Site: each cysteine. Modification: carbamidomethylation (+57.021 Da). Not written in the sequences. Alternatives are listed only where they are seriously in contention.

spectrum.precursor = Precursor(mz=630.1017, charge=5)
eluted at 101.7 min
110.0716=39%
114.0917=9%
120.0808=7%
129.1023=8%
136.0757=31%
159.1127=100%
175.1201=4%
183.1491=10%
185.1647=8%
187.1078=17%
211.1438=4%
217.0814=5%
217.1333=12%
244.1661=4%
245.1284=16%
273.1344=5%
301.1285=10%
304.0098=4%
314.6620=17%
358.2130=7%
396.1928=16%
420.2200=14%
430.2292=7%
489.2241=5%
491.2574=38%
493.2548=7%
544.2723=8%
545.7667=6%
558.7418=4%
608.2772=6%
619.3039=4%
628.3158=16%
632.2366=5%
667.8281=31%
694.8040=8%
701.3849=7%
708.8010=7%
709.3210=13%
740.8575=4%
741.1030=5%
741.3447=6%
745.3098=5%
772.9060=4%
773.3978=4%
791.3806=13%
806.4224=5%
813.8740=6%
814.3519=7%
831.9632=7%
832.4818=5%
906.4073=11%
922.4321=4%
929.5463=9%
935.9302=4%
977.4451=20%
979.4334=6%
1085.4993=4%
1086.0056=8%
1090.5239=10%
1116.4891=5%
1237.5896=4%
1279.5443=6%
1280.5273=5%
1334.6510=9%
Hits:
1) SVTDYDHLSFHYHPLPFIADYHASGTR | 0.90
Formula: C145H200N38O42 | Matched intensity: 69% | Bond coverage: 11 of 26 | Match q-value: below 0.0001 | Protein's organism: Helicobacter cinaedi
Matched peaks: y1 +R 175.1201, y4 +SGT 420.2200, y5 +A 491.2574, y6 +H 628.3158, y6++ 314.6620, y7 +Y 791.3806, y7++ 396.1928, y8 +D 906.4073, y9 +A 977.4451, y9++ 489.2241, y10 +I 1090.5239, y10++ 545.7667, y11 +F 1237.5896, y11++ 619.3039, y12 +P 1334.6510, y12++ 667.8281, b2 +SV 187.1078, a2 159.1127, int PL-CO 183.1491, int PL 211.1438, int TD 217.0814, int PF-CO 217.1333, int PF 245.1284, int HY-CO 273.1344, int HY 301.1285, int LPF 358.2130, H immonium 110.0716, F immonium 120.0808, Y immonium 136.0757

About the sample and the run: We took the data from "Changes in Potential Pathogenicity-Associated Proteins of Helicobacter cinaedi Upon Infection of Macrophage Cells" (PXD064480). Taxonomy: Helicobacter cinaedi CCUG 18818 = ATCC BAA-847. Sample details: strain: ATCC BAA-847. The protease here was trypsin. Data acquired on Q Exactive HF.